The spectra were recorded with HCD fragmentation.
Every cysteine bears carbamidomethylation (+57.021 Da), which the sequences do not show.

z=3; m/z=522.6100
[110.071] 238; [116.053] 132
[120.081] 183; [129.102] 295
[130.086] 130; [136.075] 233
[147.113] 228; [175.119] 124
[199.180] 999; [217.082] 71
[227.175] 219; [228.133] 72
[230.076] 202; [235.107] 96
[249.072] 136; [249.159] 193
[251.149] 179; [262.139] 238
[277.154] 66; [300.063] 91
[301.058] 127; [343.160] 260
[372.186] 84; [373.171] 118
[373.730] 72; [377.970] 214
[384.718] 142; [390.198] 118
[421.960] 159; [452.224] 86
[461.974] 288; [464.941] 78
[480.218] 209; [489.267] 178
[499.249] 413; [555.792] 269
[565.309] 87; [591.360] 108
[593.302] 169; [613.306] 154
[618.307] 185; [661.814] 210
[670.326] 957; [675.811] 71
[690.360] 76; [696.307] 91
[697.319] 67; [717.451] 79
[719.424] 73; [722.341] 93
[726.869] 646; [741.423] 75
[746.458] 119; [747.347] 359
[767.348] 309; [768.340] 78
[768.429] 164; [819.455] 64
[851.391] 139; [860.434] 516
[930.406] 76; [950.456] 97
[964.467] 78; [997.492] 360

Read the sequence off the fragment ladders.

In neutral form, the 3+ precursor at m/z 522.6100 has a mass of 1564.808 Da.

Here is the y series, read from the C-terminus and starting from water plus a proton (19.018):
y1 147.113: +128.095 = K
y2 262.139: +115.026 = D
y3 390.198: +128.059 = Q
y4 489.267: +99.069 = V
y5 618.307: +129.040 = E
y6 747.347: +129.040 = E
y7 860.434: +113.087 = L/I
y8 997.492: +137.058 = H
Gap between the last y ion and the whole peptide (MH+): 568.32 = an open gap

These singly charged ions give only part of the sequence: <568.32>HLEEVQDK. Read L as L or I.

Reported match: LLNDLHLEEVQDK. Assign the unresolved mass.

LLNDL accounts for the 568.32 gap (calc. 568.322).
Whole peptide: calculated 1564.810 Da, measured 1564.808.

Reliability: 0.99
Explained peaks: 199.180 is a2; 670.326 is y11^2+; 726.869 is y12^2+; 860.434 is y7; 499.249 is y8^2+; 997.492 is y8; 747.347 is y6; 129.102 is y1-18; 555.792 is y9^2+; 343.160 is int(LND); 262.139 is y2; 110.071 is immonium H; 147.113 is y1; 227.175 is b2; 661.814 is y11-17^2+; 480.218 is int(NDLH); 230.076 is int(ND); 618.307 is y5; 251.149 is int(LH); 489.267 is y4; 613.306 is y10^2+; 130.086 is y1-17; 390.198 is y3; 373.171 is y3-17; 372.186 is y3-18; 228.133 is int(LN)